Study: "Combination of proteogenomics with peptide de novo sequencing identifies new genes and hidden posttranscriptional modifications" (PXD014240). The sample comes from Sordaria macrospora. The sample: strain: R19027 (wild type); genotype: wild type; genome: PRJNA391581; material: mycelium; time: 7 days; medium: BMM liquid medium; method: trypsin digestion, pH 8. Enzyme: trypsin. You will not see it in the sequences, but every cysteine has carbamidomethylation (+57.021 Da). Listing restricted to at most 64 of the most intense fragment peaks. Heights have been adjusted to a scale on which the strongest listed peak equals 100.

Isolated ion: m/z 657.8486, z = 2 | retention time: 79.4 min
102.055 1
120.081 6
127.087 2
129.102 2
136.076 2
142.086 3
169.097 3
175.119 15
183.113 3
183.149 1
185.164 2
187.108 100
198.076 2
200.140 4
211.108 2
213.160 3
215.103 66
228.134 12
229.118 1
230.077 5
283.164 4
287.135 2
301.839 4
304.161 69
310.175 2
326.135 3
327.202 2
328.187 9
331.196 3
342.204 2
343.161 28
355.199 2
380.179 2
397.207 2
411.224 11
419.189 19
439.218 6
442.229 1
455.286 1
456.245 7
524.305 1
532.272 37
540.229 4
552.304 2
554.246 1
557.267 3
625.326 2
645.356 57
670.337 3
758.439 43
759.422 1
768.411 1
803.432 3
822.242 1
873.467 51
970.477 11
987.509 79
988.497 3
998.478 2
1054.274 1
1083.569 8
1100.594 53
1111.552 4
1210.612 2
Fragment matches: {"y1+": 175.119, "y2+": 304.161, "y3+": 419.189, "y4+": 532.272, "y5+": 645.356, "y6+": 758.439, "y7+": 873.467, "y8+": 987.509, "y9+": 1100.594, "b2+": 215.103, "b3+": 328.187, "b4+": 442.229, "b6+": 670.337, "y2-NH3+": 287.135, "y8-NH3+": 970.477, "y9-NH3+": 1083.569, "b3-H2O+": 310.175, "b5-NH3+": 540.229, "a2+": 187.108, "internal VL-CO": 185.164, "internal LN-CO": 200.140, "internal VL": 213.160, "internal LN": 228.134, "internal DL": 229.118, "internal ND": 230.077, "internal VLN": 327.202, "internal DLL": 342.204, "internal LND": 343.161, "internal DLLL": 455.286, "internal LNDL": 456.245, "E immonium": 102.055}
Suggested sequence: DVLNDLLLDER
Conf.: very strong, 99%
Other candidates: none
PTMs: none; Formula: C56H95N15O21; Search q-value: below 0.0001; Observed mass: 1313.683 Da; Peptide ends: one end was not made by the enzyme; Residues whose order the peaks leave open: D1-V2